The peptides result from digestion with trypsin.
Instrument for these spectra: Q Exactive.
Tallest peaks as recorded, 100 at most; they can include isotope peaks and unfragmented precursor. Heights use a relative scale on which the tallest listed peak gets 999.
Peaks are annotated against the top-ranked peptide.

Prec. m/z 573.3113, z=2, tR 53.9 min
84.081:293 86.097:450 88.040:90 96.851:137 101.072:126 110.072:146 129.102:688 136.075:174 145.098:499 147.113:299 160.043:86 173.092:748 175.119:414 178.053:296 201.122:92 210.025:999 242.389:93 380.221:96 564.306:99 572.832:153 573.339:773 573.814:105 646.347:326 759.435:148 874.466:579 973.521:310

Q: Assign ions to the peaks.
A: 84.081 [imm K-NH3]; 86.097 [imm L/I]; 88.040 [imm D]; 145.098 [a_2]; 173.092 [b_2]; 175.119 [y_1]; 380.221 [y_6++]; 564.306 [precursor-H2O++]; 646.347 [y_5]; 759.435 [y_6]; 874.466 [y_7]; 973.521 [y_8]

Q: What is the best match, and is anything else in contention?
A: TAVDIEDVKR - confident, 99%